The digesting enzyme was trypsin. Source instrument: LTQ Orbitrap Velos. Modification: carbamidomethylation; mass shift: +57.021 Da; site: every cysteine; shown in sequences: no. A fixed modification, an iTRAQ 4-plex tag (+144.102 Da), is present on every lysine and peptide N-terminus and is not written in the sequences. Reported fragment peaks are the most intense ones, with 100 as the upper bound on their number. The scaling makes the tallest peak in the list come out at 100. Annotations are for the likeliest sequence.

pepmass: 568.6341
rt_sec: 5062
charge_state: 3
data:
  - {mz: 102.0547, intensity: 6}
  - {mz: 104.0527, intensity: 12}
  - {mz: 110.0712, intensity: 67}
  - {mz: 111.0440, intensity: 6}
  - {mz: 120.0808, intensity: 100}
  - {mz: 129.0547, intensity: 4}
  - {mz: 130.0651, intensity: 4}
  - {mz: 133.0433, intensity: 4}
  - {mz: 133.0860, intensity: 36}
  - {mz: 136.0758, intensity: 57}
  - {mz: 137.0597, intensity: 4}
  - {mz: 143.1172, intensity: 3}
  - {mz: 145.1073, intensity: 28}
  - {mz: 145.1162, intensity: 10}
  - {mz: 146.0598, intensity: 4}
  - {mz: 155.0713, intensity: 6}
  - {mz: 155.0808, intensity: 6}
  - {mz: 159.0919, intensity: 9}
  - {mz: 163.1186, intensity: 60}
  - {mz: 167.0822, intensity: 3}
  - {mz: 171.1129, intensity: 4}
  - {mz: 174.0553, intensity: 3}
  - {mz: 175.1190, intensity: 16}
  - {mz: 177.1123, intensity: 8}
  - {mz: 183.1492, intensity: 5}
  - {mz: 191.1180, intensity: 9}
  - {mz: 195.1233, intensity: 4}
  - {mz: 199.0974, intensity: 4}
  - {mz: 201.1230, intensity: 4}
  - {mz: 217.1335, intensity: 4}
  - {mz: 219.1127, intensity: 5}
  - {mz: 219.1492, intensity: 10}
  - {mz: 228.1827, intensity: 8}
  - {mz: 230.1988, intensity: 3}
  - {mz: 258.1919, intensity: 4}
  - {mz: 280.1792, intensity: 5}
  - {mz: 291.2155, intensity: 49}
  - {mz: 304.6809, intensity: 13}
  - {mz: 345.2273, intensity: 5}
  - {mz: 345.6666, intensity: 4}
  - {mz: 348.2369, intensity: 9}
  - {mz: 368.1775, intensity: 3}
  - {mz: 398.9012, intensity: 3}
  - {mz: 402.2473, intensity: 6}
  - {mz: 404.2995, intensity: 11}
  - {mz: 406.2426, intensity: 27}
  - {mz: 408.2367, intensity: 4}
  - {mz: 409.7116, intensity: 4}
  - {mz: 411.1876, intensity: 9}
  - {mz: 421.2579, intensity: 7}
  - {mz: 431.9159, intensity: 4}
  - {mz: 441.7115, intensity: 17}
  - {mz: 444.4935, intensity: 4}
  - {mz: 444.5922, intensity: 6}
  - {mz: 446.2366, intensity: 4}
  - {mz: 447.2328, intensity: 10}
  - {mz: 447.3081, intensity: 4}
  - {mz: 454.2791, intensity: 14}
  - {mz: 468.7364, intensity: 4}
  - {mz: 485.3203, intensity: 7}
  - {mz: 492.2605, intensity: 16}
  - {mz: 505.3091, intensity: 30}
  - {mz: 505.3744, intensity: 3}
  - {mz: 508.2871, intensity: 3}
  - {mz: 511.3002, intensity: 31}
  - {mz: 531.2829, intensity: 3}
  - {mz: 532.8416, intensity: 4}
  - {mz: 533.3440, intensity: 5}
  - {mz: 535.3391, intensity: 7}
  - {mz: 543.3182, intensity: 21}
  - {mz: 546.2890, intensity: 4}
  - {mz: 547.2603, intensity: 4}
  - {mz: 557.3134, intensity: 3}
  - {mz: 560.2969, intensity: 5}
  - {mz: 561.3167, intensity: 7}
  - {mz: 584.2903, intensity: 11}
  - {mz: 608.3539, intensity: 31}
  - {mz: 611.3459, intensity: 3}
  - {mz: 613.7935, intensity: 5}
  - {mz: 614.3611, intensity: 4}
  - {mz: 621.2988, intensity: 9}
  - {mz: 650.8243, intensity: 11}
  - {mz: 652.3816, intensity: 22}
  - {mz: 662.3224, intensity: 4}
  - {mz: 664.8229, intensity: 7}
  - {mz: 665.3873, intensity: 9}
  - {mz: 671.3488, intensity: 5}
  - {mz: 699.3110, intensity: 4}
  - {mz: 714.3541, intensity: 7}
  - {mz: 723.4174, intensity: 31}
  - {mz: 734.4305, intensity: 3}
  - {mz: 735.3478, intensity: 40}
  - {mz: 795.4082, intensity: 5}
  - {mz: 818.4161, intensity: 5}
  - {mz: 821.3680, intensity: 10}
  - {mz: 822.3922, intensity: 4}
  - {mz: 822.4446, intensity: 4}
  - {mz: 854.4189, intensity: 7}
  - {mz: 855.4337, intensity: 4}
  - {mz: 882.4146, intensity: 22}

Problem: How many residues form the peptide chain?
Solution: Residue count: 12.

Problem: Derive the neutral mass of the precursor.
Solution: It is 1702.880 Da, since (m/z − 1.00728) × 3 gives that value.

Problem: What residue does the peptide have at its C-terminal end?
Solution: K, lysine.

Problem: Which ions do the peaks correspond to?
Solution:
- 102.0547: imm E
- 104.0527: imm M
- 120.0808: imm F
- 291.2155: y1
- 345.2273: b2
- 406.2426: y2
- 492.2605: b3
- 505.3091: y3
- 621.2988: b4
- 652.3816: y4
- 671.3488: b5-CH4SO
- 723.4174: y5
- 735.3478: b5
- 818.4161: b6-CH4SO
- 854.4189: a6
- 882.4146: b6

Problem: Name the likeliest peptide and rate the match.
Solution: TVM(ox)ENFVAFVDK - very strong, 99%

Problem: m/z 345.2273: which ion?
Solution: At m/z 345.2273: b2, corresponding to the first 2 residues (TV), charge 1+.

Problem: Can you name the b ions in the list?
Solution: b2, b3, b4, b5 and b6.

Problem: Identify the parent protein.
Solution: Albumin (ALB, P02769, Bos taurus), residues 569 to 580.

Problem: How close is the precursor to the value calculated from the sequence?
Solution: Error in ppm: -2.3 (calculated m/z 568.6354).